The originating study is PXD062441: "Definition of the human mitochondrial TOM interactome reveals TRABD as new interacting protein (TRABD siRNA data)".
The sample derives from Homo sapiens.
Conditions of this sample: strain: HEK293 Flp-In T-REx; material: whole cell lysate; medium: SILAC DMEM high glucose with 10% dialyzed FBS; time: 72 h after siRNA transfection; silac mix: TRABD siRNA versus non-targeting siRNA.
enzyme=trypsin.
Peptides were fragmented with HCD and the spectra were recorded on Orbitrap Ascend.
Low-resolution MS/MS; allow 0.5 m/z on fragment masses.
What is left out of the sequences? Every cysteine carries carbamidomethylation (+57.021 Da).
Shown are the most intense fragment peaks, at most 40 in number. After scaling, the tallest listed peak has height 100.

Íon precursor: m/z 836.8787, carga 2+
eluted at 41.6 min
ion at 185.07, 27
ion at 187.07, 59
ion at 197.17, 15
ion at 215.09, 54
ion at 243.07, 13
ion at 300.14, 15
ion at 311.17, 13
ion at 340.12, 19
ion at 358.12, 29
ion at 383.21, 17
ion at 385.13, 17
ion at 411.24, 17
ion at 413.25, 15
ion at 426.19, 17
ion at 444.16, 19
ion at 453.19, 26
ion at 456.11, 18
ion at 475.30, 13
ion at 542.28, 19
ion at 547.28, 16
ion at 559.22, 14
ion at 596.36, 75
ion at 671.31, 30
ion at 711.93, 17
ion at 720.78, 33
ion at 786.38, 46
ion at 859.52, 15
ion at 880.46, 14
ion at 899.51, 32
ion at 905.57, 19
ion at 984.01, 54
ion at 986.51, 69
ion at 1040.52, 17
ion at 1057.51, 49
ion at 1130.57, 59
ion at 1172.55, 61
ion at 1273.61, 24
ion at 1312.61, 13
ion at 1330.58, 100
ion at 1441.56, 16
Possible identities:
1. DVQGTDASLDEELDR[+10.0083], 99%
Modified residues: a heavy SILAC label on R15
Molecular formula: C60[13C]6H107N15[15N]4O31
Mass error: -2.1 ppm
Intensity explained: 57%
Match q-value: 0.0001
Protein's organism: Homo sapiens
Precursor neutral mass: 1671.743 Da
Ions assigned:
185.07: y1
187.07: a2
197.17: b2-H2O
215.09: b2
300.14: y2
383.21: b4-NH3
413.25: y3
542.28: y4
671.31: y5
786.38: y6
899.51: y7
986.51: y8
1040.52: y9-NH3
1057.51: y9
1172.55: y10
1273.61: y11
1312.61: y12-H2O
1330.58: y12
1441.56: y13-NH3